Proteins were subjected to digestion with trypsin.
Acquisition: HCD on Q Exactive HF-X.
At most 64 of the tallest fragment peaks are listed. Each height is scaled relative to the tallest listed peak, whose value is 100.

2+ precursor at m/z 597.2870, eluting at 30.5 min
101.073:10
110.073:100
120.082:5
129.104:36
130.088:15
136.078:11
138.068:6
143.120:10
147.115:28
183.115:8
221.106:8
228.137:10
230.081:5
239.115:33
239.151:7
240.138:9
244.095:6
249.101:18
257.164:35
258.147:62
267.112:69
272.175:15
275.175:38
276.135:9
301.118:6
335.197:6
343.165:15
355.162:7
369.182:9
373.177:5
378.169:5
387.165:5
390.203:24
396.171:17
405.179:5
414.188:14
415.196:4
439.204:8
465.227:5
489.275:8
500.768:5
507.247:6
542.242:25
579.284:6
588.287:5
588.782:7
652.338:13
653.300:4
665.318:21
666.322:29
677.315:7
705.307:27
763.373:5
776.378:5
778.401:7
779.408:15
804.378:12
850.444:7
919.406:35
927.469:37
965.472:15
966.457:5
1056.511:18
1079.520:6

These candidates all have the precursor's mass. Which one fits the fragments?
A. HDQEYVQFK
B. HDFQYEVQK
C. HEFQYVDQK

(C)
How many b and y ions does each candidate match? 2 for A, 4 for B and 12 for C.

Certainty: 0.90
Fragment matches:
147.115: y1
275.175: y2
390.203: y3
489.275: y4
652.338: y5
927.469: y7
1056.511: y8
267.112: b2
542.242: b4
705.307: b5
804.378: b6
919.406: b7
129.104: y1-H2O
130.088: y1-NH3
257.164: y2-H2O
258.147: y2-NH3
373.177: y3-NH3
763.373: y6-NH3
249.101: b2-H2O
396.171: b3-H2O
239.115: a2
677.315: a5
776.378: a6
588.287: prec-H2O++
588.782: prec-NH3++
244.095: internal-DQ
276.135: internal-FQ
378.169: internal-YVD
405.179: internal-EFQ
439.204: internal-FQY
101.073: imm. Q
110.073: imm. H
120.082: imm. F
136.078: imm. Y
Another precursor seems to contribute: LNDAISAGDTSK (2+, m/z 596.30): b2 228.137, y3 335.197, b3 343.165, y5 507.247, y7 665.318, y8 778.401